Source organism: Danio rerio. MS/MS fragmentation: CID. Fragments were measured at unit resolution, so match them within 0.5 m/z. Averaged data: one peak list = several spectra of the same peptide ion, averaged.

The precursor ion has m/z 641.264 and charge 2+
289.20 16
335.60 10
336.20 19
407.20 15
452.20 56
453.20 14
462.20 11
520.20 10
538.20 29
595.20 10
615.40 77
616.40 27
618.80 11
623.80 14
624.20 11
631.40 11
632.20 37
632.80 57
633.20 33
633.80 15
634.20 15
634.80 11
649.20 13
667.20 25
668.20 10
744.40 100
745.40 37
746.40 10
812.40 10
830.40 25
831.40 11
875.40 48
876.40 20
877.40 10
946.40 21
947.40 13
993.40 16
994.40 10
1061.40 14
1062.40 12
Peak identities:
| m/z | ion |
|---|---|
| 289.20 | y2 |
| 336.20 | b3 |
| 407.20 | b4 |
| 452.20 | y3 |
| 453.20 | y3 iso1 |
| 520.20 | b5-H2O |
| 538.20 | b5 |
| 615.40 | y4 |
| 616.40 | y4 iso1 |
| 632.20 | precursor-H2O 2+ |
| 649.20 | b6-H2O |
| 667.20 | b6 |
| 668.20 | b6 iso1 |
| 744.40 | y5 |
| 745.40 | y5 iso1 |
| 812.40 | b7-H2O |
| 830.40 | b7 |
| 831.40 | b7 iso1 |
| 875.40 | y6 |
| 876.40 | y6 iso1 |
| 946.40 | y7 |
| 947.40 | y7 iso1 |
| 993.40 | b8 |
| 994.40 | b8 iso1 |
| 1061.40 | y8 |
Interpretation: GYDAMEYYNR 99%
Modified residues: none | Elemental formula: C56H76N14O19S | Monoisotopic mass: 1280.5132 Da | Bonds covered: 7 of 9 | Order taken from the database: G1-Y2, N9-R10